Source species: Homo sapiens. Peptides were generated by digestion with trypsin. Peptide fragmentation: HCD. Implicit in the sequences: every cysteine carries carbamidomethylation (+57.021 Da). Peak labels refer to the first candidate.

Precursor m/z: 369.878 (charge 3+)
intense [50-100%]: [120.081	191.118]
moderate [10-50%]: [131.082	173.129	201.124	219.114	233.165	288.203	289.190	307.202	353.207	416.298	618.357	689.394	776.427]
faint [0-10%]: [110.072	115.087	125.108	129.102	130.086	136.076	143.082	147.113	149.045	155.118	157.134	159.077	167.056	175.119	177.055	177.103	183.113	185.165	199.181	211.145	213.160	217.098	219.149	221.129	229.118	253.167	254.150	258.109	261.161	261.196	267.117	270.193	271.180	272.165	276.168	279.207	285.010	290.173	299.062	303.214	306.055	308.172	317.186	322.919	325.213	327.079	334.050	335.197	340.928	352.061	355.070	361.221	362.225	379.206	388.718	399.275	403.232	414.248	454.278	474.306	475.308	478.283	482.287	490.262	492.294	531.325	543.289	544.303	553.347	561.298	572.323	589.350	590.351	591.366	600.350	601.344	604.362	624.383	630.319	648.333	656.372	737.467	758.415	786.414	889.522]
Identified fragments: 147.113 is y(1), 303.214 is y(2), 416.298 is y(3), 531.325 is y(4), 618.357 is y(5), 689.394 is y(6), 776.427 is y(7), 388.718 is y(7)²⁺, 219.114 is b(2), 490.262 is b(5), 129.102 is y(1)-H2O, 130.086 is y(1)-NH3, 399.275 is y(3)-NH3, 600.350 is y(5)-H2O, 758.415 is y(7)-H2O, 191.118 is a(2), 131.082 is int(SA-CO), 159.077 is int(SA), 173.129 is int(LS-CO), 183.113 is int(LS-H2O), 201.124 is int(LS), 229.118 is int(DL), 233.165 is int(FL-CO), 261.161 is int(FL), 270.193 is int(LR), 120.081 is Imm-F
Putative IDs:
1. AFLSASDLRK (99%)
Theoretical neutral mass: 1106.6084 Da; Cleavages seen: 8 of 9; Species: Homo sapiens; Order not shown by the fragments: A1-F2